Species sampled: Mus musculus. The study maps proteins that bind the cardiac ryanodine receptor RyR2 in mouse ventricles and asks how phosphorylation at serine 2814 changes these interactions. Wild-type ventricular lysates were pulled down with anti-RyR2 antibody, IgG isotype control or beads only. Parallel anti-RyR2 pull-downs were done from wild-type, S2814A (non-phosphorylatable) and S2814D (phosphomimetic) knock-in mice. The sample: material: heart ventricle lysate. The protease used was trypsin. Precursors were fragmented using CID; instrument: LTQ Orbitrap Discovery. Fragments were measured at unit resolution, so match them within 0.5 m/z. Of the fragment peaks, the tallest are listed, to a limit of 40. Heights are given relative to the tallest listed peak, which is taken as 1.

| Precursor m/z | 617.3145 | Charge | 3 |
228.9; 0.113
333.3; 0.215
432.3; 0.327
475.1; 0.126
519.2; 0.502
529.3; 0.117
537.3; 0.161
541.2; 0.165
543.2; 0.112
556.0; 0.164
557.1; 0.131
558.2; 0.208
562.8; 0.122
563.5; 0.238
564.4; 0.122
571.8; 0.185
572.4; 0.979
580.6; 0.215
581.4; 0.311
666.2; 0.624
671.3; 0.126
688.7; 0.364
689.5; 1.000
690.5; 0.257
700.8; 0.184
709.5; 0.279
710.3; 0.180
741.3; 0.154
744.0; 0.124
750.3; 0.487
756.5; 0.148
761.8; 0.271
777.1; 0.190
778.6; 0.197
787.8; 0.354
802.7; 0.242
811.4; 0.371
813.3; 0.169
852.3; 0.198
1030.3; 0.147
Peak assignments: 333.3: y3; 432.3: y4; 475.1: b4; 519.2: y5; 537.3: y11^2; 666.2: b13^2; 688.7: y14^2; 689.5: y7; 750.3: b15-18^2; 761.8: y15^2; 787.8: b16^2; 802.7: y8 or y16-18^2; 811.4: y16^2
Candidate peptides:
#1 DIVM[Oxidation]SQSPSSLAVSVGEK | very high, 99%
Monoisotopic mass: 1848.9139 Da
Error: +4.2 ppm
Explained intensity: 48%
Cleavages seen: 9 of 17
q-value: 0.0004
Precursor neutral mass: 1848.922 Da
Stretches of unproven order: D1-I2, S5-S7, P8-L11, A12-V13, E17-K18